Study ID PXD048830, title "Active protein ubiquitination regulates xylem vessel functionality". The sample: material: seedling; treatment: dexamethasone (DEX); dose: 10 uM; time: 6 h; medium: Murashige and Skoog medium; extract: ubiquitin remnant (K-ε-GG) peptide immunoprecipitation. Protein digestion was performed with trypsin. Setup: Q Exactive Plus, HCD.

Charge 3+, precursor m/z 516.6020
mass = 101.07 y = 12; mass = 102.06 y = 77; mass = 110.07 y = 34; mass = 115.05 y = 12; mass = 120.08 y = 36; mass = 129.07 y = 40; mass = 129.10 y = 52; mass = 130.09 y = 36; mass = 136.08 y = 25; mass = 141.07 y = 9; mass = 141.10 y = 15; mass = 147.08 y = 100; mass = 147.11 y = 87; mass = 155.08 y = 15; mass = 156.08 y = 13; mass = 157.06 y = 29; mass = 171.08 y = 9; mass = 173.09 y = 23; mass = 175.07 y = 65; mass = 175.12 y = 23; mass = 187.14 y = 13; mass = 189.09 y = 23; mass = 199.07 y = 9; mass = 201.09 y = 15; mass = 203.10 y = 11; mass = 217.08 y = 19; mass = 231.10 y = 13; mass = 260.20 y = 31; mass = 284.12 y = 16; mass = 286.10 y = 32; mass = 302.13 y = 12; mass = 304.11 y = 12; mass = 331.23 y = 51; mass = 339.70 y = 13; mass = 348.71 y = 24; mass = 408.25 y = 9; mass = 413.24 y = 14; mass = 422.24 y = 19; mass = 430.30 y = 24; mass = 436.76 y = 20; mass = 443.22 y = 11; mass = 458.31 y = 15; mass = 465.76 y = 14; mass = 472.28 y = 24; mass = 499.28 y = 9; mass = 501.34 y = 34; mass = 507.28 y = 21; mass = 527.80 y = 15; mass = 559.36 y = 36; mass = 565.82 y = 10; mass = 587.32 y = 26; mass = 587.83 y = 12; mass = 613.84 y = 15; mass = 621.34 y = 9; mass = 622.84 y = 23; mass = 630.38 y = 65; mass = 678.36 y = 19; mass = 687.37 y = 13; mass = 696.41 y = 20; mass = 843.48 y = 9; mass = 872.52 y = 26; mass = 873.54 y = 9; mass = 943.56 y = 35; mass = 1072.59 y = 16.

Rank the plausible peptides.
SSEATEAK[GG]EAVAIK, 99%

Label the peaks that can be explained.
m/z 102.06: imm. E
m/z 129.10: y1-H2O
m/z 130.09: y1-NH3
m/z 147.08: a2
m/z 147.11: y1
m/z 155.08: int(AT-H2O)
m/z 157.06: b2-H2O
m/z 173.09: int(AT)
m/z 175.07: b2
m/z 189.09: int(SE-CO)
m/z 199.07: int(SE-H2O)
m/z 201.09: int(EA)
m/z 203.10: int(TE-CO)
m/z 217.08: int(SE)
m/z 231.10: int(TE)
m/z 260.20: y2
m/z 284.12: int(EAT-H2O)
m/z 286.10: b3-H2O
m/z 302.13: int(EAT)
m/z 304.11: b3
m/z 331.23: y3
m/z 430.30: y4
m/z 436.76: y7 2+
m/z 443.22: int(EAK[GG])
m/z 472.28: y8 2+
m/z 501.34: y5
m/z 527.80: y9-H2O 2+
m/z 613.84: y11-H2O 2+
m/z 622.84: y11 2+
m/z 630.38: y6
m/z 678.36: y12-H2O 2+
m/z 687.37: y12 2+
m/z 872.52: y7
m/z 943.56: y8
m/z 1072.59: y9